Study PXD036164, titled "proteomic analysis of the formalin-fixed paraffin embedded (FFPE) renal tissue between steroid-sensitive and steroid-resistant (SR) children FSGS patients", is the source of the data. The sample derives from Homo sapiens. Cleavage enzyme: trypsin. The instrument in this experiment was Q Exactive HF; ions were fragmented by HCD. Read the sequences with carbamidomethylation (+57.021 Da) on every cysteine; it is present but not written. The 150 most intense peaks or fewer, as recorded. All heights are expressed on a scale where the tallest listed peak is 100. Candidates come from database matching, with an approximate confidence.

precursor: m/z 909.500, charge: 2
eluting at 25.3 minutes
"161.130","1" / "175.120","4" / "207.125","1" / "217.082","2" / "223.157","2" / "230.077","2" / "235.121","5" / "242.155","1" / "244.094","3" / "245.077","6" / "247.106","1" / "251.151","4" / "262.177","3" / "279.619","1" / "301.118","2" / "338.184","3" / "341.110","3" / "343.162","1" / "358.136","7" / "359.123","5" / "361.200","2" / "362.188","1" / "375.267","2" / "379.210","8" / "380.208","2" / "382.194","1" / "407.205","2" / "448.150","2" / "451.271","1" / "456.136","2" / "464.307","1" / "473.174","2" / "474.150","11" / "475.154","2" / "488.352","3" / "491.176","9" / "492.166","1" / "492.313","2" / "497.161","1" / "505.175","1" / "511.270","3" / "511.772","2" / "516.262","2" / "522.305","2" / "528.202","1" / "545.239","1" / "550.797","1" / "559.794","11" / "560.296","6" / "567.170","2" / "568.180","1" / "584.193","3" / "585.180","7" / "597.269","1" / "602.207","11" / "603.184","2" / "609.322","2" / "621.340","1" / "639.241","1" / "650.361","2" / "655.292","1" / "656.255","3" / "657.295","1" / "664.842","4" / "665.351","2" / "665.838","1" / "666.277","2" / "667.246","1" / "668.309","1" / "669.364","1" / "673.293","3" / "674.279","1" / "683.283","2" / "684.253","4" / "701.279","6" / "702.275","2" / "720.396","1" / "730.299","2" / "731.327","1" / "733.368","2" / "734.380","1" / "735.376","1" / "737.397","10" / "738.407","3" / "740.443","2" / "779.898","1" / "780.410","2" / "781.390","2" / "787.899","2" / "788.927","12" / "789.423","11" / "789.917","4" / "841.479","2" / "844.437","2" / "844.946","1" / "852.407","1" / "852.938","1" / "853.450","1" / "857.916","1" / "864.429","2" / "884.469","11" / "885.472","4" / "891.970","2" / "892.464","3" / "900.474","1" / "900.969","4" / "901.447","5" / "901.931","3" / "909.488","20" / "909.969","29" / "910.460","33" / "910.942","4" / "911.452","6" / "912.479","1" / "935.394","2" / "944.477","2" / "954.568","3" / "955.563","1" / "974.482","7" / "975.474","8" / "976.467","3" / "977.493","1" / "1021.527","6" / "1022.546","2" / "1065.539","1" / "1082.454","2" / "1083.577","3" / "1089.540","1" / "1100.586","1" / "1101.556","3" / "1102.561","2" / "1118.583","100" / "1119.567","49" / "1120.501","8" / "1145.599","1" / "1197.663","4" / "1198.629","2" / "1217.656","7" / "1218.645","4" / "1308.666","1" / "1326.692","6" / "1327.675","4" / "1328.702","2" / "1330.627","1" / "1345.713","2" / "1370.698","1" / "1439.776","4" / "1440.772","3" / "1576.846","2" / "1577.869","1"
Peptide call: no peptide assigned